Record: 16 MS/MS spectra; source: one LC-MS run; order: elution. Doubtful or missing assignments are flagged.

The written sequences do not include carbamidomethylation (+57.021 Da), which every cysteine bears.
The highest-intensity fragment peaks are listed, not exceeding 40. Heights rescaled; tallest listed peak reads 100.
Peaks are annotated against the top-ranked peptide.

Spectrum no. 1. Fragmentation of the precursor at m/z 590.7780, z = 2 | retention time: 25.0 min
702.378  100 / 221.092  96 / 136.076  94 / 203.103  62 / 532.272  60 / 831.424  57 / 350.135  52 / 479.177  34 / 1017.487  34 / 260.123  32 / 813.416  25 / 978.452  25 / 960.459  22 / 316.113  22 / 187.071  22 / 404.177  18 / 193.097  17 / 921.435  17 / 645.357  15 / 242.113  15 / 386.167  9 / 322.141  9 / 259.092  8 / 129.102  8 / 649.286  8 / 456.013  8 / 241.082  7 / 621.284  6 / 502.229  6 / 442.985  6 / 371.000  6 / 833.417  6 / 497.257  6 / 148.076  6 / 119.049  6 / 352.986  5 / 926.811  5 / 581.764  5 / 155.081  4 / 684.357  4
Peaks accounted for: 702.38 (y8+); 221.09 (b2+); 136.08 (imm Y); 203.10 (y2+); 532.27 (y6+); 831.42 (y9+); 350.14 (b3+); 479.18 (b4+); 1017.49 (y11+); 260.12 (y3+); 813.42 (y9-H2O+); 978.45 (b10+); 960.46 (y10+); 316.11 (GEE internal); 187.07 (GE internal); 404.18 (y5+); 193.10 (a2+); 921.44 (b9+); 645.36 (y7+); 242.11 (y3-H2O+); 386.17 (y5-H2O+); 322.14 (a3+); 259.09 (EE internal); 649.29 (b6+); 241.08 (EE-H2O internal); 621.28 (a6+); 155.08 (GP internal)
Sequence: YGEEGLKGSGPS, high
Measured neutral mass: 1179.541 Da

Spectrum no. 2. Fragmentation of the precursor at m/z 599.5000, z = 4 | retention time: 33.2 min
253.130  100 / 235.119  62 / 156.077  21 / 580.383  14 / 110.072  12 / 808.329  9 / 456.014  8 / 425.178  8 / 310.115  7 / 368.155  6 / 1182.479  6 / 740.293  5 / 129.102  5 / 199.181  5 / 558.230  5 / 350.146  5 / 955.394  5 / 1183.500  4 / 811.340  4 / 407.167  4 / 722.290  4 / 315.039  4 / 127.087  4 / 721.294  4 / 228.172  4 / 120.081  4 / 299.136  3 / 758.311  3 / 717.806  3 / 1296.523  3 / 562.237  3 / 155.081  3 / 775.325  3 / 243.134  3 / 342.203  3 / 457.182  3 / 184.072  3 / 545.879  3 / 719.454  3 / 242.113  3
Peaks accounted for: 253.13 (y2+); 235.12 (y2-H2O+); 156.08 (y1+); 110.07 (imm H); 425.18 (y4+); 310.12 (HGD internal); 368.16 (y3+); 740.29 (b11-H2O+); 350.15 (y3-H2O+); 811.34 (b12-H2O+); 407.17 (y4-H2O+); 127.09 (GP-CO internal); 120.08 (imm F); 299.14 (b4+); 758.31 (b11+); 717.81 (y13-H2O++); 562.24 (y5+); 155.08 (GP internal); 775.33 (y14-NH3++); 457.18 (FHGD internal); 184.07 (b3-H2O+); 242.11 (SGP internal)
Sequence: GSGPSGGSGGGANGTSFSYTFHGDPH, fairly high
Measured neutral mass: 2393.971 Da

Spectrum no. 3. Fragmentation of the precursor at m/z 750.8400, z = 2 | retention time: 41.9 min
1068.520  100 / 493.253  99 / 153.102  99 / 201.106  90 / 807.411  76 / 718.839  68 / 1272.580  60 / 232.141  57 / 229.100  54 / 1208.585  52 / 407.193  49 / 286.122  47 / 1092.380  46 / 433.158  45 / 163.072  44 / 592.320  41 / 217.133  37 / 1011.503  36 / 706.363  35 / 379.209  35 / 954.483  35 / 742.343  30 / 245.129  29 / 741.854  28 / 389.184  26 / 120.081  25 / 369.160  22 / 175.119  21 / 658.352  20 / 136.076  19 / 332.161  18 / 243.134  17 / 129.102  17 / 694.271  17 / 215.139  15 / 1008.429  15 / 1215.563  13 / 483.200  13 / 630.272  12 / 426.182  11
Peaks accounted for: 1068.52 (y10+); 493.25 (y4+); 201.11 (a2+); 807.41 (y7+); 718.84 (parent-CH4SO++); 1272.58 (y12+); 232.14 (y2+); 229.10 (b2+); 1208.59 (y12-CH4SO+); 286.12 (b3+); 433.16 (b4+); 592.32 (y5+); 1011.50 (y9+); 706.36 (y6+); 379.21 (y3+); 954.48 (y8+); 120.08 (imm F); 369.16 (b4-CH4SO+); 175.12 (y1+); 694.27 (b7+); 1008.43 (b10+); 1215.56 (y11+); 483.20 (b6-CH4SO+); 630.27 (b7-CH4SO+); 426.18 (b5-CH4SO+)
Sequence: PMGM(+15.99)GGFTNVNFGR, high
Measured neutral mass: 1499.665 Da

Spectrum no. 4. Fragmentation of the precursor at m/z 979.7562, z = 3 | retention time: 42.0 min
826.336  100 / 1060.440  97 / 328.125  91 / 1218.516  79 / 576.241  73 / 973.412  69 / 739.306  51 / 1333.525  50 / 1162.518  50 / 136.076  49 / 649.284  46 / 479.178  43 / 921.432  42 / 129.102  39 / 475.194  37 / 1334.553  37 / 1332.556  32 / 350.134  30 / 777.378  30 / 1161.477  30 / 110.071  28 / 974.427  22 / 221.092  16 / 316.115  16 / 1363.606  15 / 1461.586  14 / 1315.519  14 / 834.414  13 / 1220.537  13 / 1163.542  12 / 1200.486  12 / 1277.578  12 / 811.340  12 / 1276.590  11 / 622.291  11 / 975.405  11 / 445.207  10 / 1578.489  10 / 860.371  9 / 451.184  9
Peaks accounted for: 826.34 (y7+); 1060.44 (y9+); 328.13 (y3+); 1218.52 (y11+); 576.24 (y5+); 973.41 (y8+); 739.31 (y6+); 136.08 (imm Y); 649.28 (b6+); 479.18 (b4+); 921.43 (b9+); 475.19 (y4+); 1332.56 (y12+); 350.13 (b3+); 777.38 (b7+); 1161.48 (y10+); 110.07 (imm H); 974.43 (b23-NH3++); 221.09 (b2+); 316.12 (GEE internal); 1363.61 (b15+); 1315.52 (y12-NH3+); 1200.49 (y11-H2O+); 1276.59 (b14+); 451.18 (a4+)
Sequence: YGEEGLKGSGPSGGSGGGANGTSFSYTFHGD, high
Measured neutral mass: 2936.247 Da

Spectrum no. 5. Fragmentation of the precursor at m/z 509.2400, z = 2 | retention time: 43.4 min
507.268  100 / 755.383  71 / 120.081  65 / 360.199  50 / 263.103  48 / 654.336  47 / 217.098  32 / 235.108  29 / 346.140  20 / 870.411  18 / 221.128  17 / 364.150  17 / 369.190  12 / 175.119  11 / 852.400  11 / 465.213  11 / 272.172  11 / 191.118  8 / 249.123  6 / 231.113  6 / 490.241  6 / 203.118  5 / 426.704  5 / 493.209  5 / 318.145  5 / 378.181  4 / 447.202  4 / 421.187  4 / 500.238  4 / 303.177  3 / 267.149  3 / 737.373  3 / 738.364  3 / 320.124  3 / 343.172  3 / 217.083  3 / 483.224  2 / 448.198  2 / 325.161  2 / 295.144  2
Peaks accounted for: 507.27 (y4+); 755.38 (y6+); 120.08 (imm F); 360.20 (y3+); 263.10 (b2+); 654.34 (y5+); 235.11 (a2+); 346.14 (b3-H2O+); 870.41 (y7+); 221.13 (TF-CO internal); 364.15 (b3+); 369.19 (y6-H2O++); 175.12 (y1+); 852.40 (y7-H2O+); 249.12 (TF internal); 231.11 (TF-H2O internal); 490.24 (y4-NH3+); 426.70 (y7-H2O++); 493.21 (b4-H2O+); 500.24 (parent-H2O++); 303.18 (y2+); 267.15 (FF-CO internal); 737.37 (y6-H2O+); 738.36 (y6-NH3+); 343.17 (y3-NH3+); 217.08 (DT internal); 295.14 (FF internal)
Sequence: FDTFFGQR, fairly high
Measured neutral mass: 1016.465 Da

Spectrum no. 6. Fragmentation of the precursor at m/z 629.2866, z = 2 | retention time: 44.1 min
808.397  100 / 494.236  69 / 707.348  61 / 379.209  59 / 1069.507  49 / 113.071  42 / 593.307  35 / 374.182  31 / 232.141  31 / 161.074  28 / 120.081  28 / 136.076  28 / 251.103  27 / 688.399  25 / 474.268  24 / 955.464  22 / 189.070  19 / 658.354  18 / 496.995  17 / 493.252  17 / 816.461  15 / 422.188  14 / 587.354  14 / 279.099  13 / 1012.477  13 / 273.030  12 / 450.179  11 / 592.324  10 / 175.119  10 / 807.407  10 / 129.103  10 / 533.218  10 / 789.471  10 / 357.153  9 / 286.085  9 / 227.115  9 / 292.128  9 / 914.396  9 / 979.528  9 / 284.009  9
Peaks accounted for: 808.40 (y7+); 494.24 (y4+); 707.35 (y6+); 379.21 (y3+); 1069.51 (y10+); 593.31 (y5+); 232.14 (y2+); 161.07 (a2+); 120.08 (imm F); 955.46 (y8+); 189.07 (b2+); 422.19 (a5+); 1012.48 (y9+); 450.18 (b5+); 175.12 (y1+); 533.22 (b6-H2O+)
Sequence: GMGGFTNVN(+0.98)FGR, fairly high; else GMGGFTN(+0.98)VNFGR, very low
Measured neutral mass: 1256.559 Da

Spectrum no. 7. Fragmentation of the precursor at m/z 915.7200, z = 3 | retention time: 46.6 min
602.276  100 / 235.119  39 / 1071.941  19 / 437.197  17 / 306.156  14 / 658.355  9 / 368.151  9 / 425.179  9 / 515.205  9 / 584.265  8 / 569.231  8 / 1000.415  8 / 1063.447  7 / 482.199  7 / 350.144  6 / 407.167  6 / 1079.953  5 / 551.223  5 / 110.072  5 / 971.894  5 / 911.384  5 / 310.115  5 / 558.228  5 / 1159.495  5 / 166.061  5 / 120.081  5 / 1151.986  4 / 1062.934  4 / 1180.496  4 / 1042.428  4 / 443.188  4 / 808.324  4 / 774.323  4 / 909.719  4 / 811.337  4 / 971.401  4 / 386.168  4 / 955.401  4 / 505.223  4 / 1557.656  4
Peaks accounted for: 602.28 (y5+); 235.12 (PH internal); 437.20 (PHAM internal); 306.16 (PHA internal); 368.15 (b5-H2O+); 425.18 (b6-H2O+); 569.23 (b8-H2O+); 482.20 (b7-H2O+); 350.14 (y6-H2O++); 407.17 (HGDP internal); 1079.95 (y21++); 110.07 (imm H); 911.38 (y8+); 310.12 (HGD internal); 1159.50 (y10+); 120.08 (imm F); 1151.99 (y23++); 1180.50 (y24++); 1042.43 (y20-H2O++); 443.19 (b6+); 774.32 (y7+); 909.72 (parent-H2O+++); 811.34 (b12-H2O+); 386.17 (b5+); 505.22 (y4+)
Sequence: GSGPSGGSGGGAN(+0.98)GTSFSYTFHGDPHAMF, low; else GSGPSGGSGGGANGTSFSYTFHGDPHAMF isolated at M+1, low
Measured neutral mass: 2744.138 Da

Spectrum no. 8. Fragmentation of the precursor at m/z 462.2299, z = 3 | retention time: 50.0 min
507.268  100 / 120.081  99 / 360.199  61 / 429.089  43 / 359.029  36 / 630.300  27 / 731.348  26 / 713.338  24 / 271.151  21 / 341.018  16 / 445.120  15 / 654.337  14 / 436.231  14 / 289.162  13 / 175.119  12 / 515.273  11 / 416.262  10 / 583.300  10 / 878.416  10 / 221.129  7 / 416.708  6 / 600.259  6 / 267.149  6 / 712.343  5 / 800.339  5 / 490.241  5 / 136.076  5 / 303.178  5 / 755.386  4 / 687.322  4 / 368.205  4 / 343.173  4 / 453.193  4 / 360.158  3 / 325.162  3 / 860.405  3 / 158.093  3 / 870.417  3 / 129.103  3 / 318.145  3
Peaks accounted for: 507.27 (y4+); 120.08 (imm F); 360.20 (y3+); 630.30 (b5+); 731.35 (b6+); 713.34 (b6-H2O+); 271.15 (b2+); 654.34 (y5+); 175.12 (y1+); 515.27 (b4+); 878.42 (b7+); 490.24 (y4-NH3+); 303.18 (y2+); 755.39 (y6+); 368.21 (b3+); 343.17 (y3-NH3+); 360.16 (PFD internal); 860.41 (b7-H2O+); 158.09 (y1-NH3+); 870.42 (y7+)
Sequence: RNPFDTFFGQR, high
Measured neutral mass: 1383.668 Da

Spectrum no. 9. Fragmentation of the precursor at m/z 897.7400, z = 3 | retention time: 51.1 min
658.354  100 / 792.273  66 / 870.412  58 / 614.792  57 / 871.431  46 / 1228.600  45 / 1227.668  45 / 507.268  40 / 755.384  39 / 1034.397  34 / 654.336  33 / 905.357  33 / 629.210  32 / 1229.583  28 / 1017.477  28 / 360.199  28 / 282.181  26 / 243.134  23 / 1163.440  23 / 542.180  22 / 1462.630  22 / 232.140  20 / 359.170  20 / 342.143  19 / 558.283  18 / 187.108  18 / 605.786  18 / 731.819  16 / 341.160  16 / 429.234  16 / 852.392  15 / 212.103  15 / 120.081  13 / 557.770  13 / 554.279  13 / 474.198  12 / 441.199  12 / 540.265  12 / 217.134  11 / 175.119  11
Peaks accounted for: 870.41 (y7+); 614.79 (y10++); 507.27 (y4+); 755.38 (y6+); 654.34 (y5+); 1017.48 (y8+); 360.20 (y3+); 359.17 (NPF internal); 605.79 (y10-H2O++); 120.08 (imm F); 557.77 (y9++); 474.20 (NPFD internal); 175.12 (y1+)
Sequence: DPHAMFAEFFGGRNPFDTFFGQR, fairly high
Measured neutral mass: 2690.198 Da

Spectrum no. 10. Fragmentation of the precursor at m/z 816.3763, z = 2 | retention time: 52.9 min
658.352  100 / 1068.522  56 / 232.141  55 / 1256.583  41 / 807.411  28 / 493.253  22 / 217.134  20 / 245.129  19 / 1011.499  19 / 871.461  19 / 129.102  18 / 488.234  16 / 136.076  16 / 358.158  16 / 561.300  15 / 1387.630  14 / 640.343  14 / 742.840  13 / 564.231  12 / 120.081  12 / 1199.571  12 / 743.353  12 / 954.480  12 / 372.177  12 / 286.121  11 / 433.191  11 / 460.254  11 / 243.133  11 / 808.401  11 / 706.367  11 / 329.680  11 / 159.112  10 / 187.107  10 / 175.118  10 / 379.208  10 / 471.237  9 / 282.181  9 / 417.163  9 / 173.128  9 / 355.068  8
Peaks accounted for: 1068.52 (y10+); 232.14 (y2+); 1256.58 (y12+); 807.41 (y7+); 493.25 (y4+); 217.13 (a2+); 245.13 (b2+); 1011.50 (y9+); 358.16 (b3-H2O+); 1387.63 (y13+); 742.84 (y14++); 564.23 (b5+); 120.08 (imm F); 1199.57 (y11+); 954.48 (y8+); 286.12 (PMG internal); 433.19 (b4+); 706.37 (y6+); 175.12 (y1+); 379.21 (y3+); 417.16 (PMGM internal)
Sequence: FPMGMGGFTNVNFGR, high
Measured neutral mass: 1630.738 Da

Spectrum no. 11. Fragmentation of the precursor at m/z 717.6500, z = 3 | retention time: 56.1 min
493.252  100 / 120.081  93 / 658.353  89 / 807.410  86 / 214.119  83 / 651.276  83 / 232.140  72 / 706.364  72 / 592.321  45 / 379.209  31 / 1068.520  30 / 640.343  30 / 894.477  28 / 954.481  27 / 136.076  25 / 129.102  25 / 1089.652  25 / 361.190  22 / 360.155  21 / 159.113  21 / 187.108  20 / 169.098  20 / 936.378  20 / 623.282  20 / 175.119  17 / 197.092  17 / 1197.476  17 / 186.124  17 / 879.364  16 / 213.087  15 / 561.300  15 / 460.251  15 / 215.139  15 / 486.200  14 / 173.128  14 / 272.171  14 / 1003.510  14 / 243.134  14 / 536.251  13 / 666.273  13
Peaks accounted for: 493.25 (y4+); 120.08 (imm F); 807.41 (y7+); 214.12 (NV internal); 651.28 (b6+); 232.14 (y2+); 706.36 (y6+); 592.32 (y5+); 379.21 (y3+); 1068.52 (y10+); 954.48 (y8+); 360.16 (b3+); 623.28 (a6+); 175.12 (y1+); 1197.48 (b12+); 186.12 (NV-CO internal); 879.36 (b8+); 213.09 (b2+); 486.20 (b5-H2O+); 536.25 (PFSGF internal)
Sequence: DPFSGFPMGM(+15.99)GGFTNVNFGR, medium; else DPFSGFPM(+15.99)GMGGFTNVNFGR, very low
Measured neutral mass: 2149.928 Da

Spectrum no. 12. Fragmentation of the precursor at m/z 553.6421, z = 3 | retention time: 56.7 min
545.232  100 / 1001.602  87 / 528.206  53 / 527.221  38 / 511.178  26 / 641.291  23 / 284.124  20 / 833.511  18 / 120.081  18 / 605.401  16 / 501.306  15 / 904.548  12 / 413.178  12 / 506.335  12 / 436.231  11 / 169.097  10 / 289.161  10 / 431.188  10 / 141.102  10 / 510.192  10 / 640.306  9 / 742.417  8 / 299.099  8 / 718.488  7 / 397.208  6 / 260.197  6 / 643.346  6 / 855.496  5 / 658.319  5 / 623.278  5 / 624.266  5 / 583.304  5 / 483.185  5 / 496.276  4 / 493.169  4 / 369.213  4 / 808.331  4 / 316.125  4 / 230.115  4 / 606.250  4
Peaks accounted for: 545.23 (b5+); 1001.60 (y9+); 528.21 (b5-NH3+); 527.22 (b5-H2O+); 641.29 (b6-NH3+); 284.12 (PAD internal); 833.51 (y7+); 120.08 (imm F); 605.40 (y5+); 501.31 (y9++); 904.55 (y8+); 413.18 (b4-H2O+); 506.34 (y4+); 169.10 (PA internal); 431.19 (b4+); 141.10 (PA-CO internal); 640.31 (b6-H2O+); 718.49 (y6+); 397.21 (IPAD internal); 260.20 (y2+); 643.35 (PADIVF internal); 658.32 (b6+); 496.28 (PADIV internal); 316.13 (SNN internal); 230.12 (b2+)
Sequence: QTSNNIPADIVFVLK, high
Measured neutral mass: 1657.904 Da

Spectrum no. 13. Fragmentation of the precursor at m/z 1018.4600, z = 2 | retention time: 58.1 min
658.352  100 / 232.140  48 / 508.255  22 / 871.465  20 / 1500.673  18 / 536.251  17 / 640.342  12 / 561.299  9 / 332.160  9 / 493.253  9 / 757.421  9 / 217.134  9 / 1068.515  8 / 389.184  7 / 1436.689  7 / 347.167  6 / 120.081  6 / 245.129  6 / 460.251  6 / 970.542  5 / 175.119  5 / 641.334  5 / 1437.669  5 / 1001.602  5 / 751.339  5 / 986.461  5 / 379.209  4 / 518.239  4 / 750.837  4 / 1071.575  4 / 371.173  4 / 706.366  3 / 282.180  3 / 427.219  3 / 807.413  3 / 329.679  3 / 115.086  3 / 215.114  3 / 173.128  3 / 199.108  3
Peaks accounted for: 232.14 (y2+); 508.26 (a5+); 1500.67 (y14+); 536.25 (b5+); 332.16 (b3+); 493.25 (y4+); 217.13 (a2+); 1068.52 (y10+); 389.18 (b4+); 120.08 (imm F); 245.13 (b2+); 175.12 (y1+); 751.34 (y14++ M+1); 986.46 (parent-CH4SO++); 379.21 (y3+); 518.24 (b5-H2O+); 750.84 (y14++); 371.17 (b4-H2O+); 706.37 (y6+); 807.41 (y7+); 215.11 (y2-NH3+)
Sequence: PFSGFPMGM(+15.99)GGFTNVNFGR, medium; else PFSGFPM(+15.99)GMGGFTNVNFGR, very low
Measured neutral mass: 2034.905 Da

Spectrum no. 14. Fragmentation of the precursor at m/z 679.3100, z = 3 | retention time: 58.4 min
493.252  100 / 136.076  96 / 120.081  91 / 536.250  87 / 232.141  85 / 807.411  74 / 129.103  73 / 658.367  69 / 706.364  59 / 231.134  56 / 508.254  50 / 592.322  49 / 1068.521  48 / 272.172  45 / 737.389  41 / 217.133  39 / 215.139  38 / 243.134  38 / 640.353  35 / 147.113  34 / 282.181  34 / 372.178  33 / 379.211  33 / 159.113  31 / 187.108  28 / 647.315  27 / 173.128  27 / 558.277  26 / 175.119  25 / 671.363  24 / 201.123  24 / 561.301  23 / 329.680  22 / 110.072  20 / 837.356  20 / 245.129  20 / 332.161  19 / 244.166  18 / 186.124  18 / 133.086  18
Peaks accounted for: 493.25 (y4+); 120.08 (imm F); 536.25 (b5+); 232.14 (y2+); 807.41 (y7+); 706.36 (y6+); 508.25 (a5+); 592.32 (y5+); 1068.52 (y10+); 217.13 (a2+); 379.21 (y3+); 175.12 (y1+); 837.36 (b8+); 245.13 (b2+); 332.16 (b3+)
Sequence: PFSGFPM(+15.99)GMGGFTNVNFGR, fairly high; else PFSGFPMGM(+15.99)GGFTNVNFGR, very low
Measured neutral mass: 2034.908 Da

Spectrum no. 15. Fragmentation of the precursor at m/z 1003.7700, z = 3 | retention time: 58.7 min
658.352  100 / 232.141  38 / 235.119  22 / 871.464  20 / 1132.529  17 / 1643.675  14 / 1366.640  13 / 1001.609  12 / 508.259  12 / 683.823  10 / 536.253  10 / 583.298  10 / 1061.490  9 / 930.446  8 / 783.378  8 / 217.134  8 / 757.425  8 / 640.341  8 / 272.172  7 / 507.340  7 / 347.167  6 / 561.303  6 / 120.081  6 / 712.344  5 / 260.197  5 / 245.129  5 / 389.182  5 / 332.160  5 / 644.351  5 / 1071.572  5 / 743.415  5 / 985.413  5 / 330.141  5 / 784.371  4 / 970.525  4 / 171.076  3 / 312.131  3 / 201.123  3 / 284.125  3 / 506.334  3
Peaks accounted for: 232.14 (y2+); 1132.53 (y10+); 1643.68 (b17+); 1366.64 (y12+); 683.82 (y12++); 583.30 (y5+); 1061.49 (y9+); 930.45 (y8+); 783.38 (y7+); 120.08 (imm F); 712.34 (y6+); 330.14 (b5+); 312.13 (b5-H2O+)
Sequence: SGGGANGTSFSYTFHGDPHAMFAEFFGGR, fairly high
Measured neutral mass: 3008.288 Da

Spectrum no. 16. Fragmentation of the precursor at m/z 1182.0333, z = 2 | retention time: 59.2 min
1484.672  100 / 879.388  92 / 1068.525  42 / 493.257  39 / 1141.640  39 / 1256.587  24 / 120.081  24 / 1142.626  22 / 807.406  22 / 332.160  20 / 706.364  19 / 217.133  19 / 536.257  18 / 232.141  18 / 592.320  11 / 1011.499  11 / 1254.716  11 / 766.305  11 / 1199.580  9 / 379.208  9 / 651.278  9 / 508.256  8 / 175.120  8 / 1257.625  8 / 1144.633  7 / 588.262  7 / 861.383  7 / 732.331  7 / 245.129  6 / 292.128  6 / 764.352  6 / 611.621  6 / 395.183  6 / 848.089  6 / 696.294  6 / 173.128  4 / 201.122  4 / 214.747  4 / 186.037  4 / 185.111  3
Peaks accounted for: 1484.67 (y14+); 879.39 (b8+); 1068.53 (y10+); 493.26 (y4+); 1256.59 (y12+); 120.08 (imm F); 807.41 (y7+); 332.16 (PFS internal); 706.36 (y6+); 217.13 (PF-CO internal); 232.14 (y2+); 592.32 (y5+); 1011.50 (y9+); 1199.58 (y11+); 379.21 (y3+); 175.12 (y1+); 588.26 (b5+); 861.38 (b8-H2O+); 732.33 (b7+); 245.13 (PF internal); 292.13 (FSG internal); 201.12 (a2+)
Sequence: IDDPFSGFPMGMGGFTNVNFGR, high
Measured neutral mass: 2362.052 Da

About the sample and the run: Sample: Homo sapiens. Fragmented by HCD.